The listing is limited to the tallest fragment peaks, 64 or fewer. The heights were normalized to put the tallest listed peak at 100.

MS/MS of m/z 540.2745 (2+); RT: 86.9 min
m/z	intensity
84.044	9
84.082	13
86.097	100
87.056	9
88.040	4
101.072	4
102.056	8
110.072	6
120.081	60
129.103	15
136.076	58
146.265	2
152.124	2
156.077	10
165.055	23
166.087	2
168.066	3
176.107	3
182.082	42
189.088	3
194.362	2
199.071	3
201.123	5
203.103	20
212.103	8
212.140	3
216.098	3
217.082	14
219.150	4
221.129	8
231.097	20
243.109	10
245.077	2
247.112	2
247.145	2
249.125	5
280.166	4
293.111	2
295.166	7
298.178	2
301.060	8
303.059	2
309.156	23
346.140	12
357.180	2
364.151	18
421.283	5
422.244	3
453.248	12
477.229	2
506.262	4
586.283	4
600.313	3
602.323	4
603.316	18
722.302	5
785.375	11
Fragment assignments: y_1 182.082, y_2 295.166, y_4 506.262, y_5 603.316, b_2 249.125, b_3 364.151, y_5-NH3 586.283, b_3-H2O 346.140, a_2 221.129, int TD-CO 189.088, int TD-H2O 199.071, int PN 212.103, int TD 217.082, int PPN 309.156, int LPPN 422.244, imm(L/I) 86.097, imm(N) 87.056, imm(D) 88.040, imm(F) 120.081, imm(Y) 136.076
Match: FTDLPPNLY
Probability correct: 0.99
Other contenders: n/a
Mods: none
Theoretical neutral mass: 1078.5335 Da
Intensity explained: 63%
Bonds covered: 6 of 8
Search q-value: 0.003
Protein: Ran-binding protein 9 (RANBP9, Q96S59)
Residues whose order the peaks leave open: F1-T2, P6-N7

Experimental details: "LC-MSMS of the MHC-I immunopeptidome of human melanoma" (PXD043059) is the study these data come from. Biological source: Homo sapiens. Sample conditions: extract: MHC class I immunoprecipitated peptides. The analysis was done without digesting the sample with a protease. Run on orbitrap.